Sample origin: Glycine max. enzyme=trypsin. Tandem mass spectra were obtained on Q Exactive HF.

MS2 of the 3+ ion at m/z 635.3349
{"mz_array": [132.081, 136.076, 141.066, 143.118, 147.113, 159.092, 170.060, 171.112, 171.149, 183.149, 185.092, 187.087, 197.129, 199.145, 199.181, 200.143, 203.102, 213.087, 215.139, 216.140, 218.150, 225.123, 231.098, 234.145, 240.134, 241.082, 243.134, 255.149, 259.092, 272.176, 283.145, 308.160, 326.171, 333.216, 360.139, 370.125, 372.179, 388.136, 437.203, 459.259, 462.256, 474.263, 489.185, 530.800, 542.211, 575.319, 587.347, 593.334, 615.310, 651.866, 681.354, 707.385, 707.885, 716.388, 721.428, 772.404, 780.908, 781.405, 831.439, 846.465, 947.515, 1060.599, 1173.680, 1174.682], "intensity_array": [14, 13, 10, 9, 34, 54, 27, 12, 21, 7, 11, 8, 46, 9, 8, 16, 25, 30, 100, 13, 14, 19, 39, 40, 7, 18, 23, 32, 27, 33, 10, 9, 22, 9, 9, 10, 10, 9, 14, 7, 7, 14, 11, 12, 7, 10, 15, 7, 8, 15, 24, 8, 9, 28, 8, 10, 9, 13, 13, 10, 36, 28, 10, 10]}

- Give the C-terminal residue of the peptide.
  Lysine, i.e. K.

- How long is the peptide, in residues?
  Residue count: 16.

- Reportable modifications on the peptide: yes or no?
  Negative.

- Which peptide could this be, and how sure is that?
  ELTEEELITLRDEVSK
Chance of being right: 99%

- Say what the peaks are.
  147.11: y1; 234.15: y2; 333.22: y3; 462.26: y4; 846.47: y7; 947.52: y8; 474.26: y8++; 1060.60: y9; 530.80: y9++; 1173.68: y10; 587.35: y10++; 651.87: y11++; 716.39: y12++; 780.91: y13++; 831.44: y14++; 243.13: b2; 707.39: y12-H2O++; 772.40: y13-NH3++; 225.12: b2-H2O; 326.17: b3-H2O; 215.14: a2; 203.10: internal TE-CO; 213.09: internal TE-H2O; 231.10: internal TE; 241.08: internal EE-H2O; 259.09: internal EE; 360.14: internal TEE; 370.13: internal EEE-H2O; 372.18: internal EEL; 388.14: internal EEE; 489.19: internal TEEE; 707.89: y12-H2O++ iso1; 781.41: y13++ iso1; 1174.68: y10 iso1

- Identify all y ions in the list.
  y1, y2, y3, y4, y7, y8, y9, y10, y11, y12, y13 and y14.

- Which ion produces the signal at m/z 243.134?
  The annotation at m/z 243.134 is b2, which stands for the first 2 residues (EL), charge 1+.

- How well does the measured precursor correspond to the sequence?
  The theoretical m/z is 635.3335, which gives an error of +2.2 ppm.